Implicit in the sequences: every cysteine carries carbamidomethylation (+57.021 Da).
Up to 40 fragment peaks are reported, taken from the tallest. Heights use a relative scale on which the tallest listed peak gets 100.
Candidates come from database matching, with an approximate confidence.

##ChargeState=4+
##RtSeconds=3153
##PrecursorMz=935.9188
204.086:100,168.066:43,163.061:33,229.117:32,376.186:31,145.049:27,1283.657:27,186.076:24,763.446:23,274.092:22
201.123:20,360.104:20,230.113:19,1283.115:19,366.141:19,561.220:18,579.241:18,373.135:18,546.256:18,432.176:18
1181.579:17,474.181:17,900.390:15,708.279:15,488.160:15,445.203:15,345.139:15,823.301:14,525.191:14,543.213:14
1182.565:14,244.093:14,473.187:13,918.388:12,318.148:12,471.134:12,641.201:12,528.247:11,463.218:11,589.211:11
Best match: no peptide assigned

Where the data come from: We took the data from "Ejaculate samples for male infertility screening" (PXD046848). In terms of species, the sample is from Homo sapiens. Sample details: material: whole ejaculate; clinical group: healthy normozoospermic fertile. Digestion: trypsin. Instrument = Q Exactive HF.